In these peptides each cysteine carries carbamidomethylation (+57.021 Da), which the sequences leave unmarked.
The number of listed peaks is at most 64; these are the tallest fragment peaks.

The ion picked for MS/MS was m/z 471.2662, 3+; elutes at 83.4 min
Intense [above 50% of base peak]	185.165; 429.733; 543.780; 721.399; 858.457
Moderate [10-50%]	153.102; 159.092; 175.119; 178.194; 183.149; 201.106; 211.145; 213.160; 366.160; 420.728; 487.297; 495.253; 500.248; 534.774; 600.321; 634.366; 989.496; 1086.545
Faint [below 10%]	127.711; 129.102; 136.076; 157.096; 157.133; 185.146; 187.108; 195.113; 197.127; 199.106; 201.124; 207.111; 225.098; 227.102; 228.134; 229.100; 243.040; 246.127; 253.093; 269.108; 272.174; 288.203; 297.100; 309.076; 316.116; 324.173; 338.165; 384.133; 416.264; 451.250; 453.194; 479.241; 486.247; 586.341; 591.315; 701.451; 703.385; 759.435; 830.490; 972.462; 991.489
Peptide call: IVLPMHSFAQLR - 0.99
Error: -2.7 ppm | Share of listed intensity explained: 80% | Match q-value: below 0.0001 | From protein: Trafficking protein particle complex subunit 10 (TRAPPC10, P48553) | Location: 578-589 | Protein's organism: Homo sapiens | Residues whose order the peaks leave open: I1-V2
What each peak is:
y1 175.119
internal LP-CO 183.149
a2 185.165
internal PM-CO 201.106
internal LP 211.145
b2 213.160
internal HS 225.098
internal PM 229.100
internal MH 269.108
y2 288.203
internal PMH 366.160
y3 416.264
y7-H2O++ 420.728
y7++ 429.733
internal PMHS 453.194
internal LPMH 479.241
y8-H2O++ 486.247
y4 487.297
y8++ 495.253
y9-H2O++ 534.774
y9++ 543.780
y10-H2O++ 591.315
y10++ 600.321
y5 634.366
y6-H2O 703.385
y6 721.399
y7 858.457
y8-NH3 972.462
y8 989.496
y9 1086.545

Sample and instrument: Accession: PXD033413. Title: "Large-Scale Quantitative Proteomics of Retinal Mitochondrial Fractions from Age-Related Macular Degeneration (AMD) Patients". The sample derives from Homo sapiens. The digesting enzyme was trypsin. Spectra from Orbitrap Fusion Lumos.